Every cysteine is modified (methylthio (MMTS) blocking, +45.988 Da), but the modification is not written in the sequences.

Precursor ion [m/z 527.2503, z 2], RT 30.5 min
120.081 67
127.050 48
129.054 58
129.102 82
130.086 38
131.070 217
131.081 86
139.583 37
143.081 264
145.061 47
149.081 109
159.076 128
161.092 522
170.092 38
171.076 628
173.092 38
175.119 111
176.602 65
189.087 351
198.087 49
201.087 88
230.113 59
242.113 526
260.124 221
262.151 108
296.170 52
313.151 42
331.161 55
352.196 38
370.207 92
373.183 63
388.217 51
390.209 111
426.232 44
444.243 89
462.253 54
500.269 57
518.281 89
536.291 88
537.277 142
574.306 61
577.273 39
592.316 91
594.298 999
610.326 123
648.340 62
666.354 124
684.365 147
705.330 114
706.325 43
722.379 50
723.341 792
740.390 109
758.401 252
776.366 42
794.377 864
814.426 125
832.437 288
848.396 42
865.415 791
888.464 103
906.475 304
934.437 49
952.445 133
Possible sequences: {"TSAAEGFQSR": 0.99}
Mods: none
Precursor mass error: -2.5 ppm
Bonds covered: 9 of 9
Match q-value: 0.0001
Precursor neutral mass: 1052.486 Da
Fragment annotation: 175.12 -> y_1; 262.15 -> y_2; 390.21 -> y_3; 537.28 -> y_4; 594.30 -> y_5; 723.34 -> y_6; 794.38 -> y_7; 865.42 -> y_8; 952.45 -> y_9; 189.09 -> b_2; 260.12 -> b_3; 331.16 -> b_4; 373.18 -> y_3-NH3; 577.27 -> y_5-NH3; 705.33 -> y_6-H2O; 776.37 -> y_7-H2O; 848.40 -> y_8-NH3; 934.44 -> y_9-H2O; 171.08 -> b_2-H2O; 242.11 -> b_3-H2O; 313.15 -> b_4-H2O; 161.09 -> a_2; 131.08 -> int. SA-CO; 143.08 -> int. AA; 159.08 -> int. SA; 173.09 -> int. AE-CO; 201.09 -> int. AE; 230.11 -> int. SAA; 120.08 -> F immonium

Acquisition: In terms of species, the sample is from Marchantia polymorpha. Digestion was done with trypsin. Instrument: Orbitrap Exploris 480, HCD.